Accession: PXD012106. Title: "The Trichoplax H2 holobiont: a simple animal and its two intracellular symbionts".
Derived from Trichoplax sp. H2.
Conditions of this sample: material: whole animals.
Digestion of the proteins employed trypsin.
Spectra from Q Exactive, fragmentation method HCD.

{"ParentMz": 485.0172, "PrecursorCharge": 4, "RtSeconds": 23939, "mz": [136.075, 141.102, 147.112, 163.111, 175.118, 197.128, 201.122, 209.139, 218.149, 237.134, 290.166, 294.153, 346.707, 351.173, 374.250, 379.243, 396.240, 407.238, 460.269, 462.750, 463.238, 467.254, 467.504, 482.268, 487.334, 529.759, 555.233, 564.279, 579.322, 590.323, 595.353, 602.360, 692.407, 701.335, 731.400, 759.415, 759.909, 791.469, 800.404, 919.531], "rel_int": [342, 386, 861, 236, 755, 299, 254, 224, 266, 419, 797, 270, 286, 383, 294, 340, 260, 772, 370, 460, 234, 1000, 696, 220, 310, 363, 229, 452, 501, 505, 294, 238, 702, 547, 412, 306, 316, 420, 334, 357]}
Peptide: APIRPDLVQFVHTNMAK, probability 0.90
PTMs: none
Chemical formula: C87H141N25O23S
Monoisotopic mass: 1936.0353 Da
Share of listed intensity explained: 45%
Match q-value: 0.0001
Neutral mass: 1936.040 Da
Ion assignments: 467.25 = y_16++++, 147.11 = y_1, 692.41 = internal-PIRPDL, 467.50 = y_16++++ isotope, 701.34 = y_6, 590.32 = y_15+++, 579.32 = internal-PIRPD, 564.28 = y_5, 141.10 = a_2, 351.17 = y_6++, 529.76 = y_9-NH3++, 800.40 = y_7, 218.15 = y_2, 201.12 = y_2-NH3, 482.27 = internal-IRPD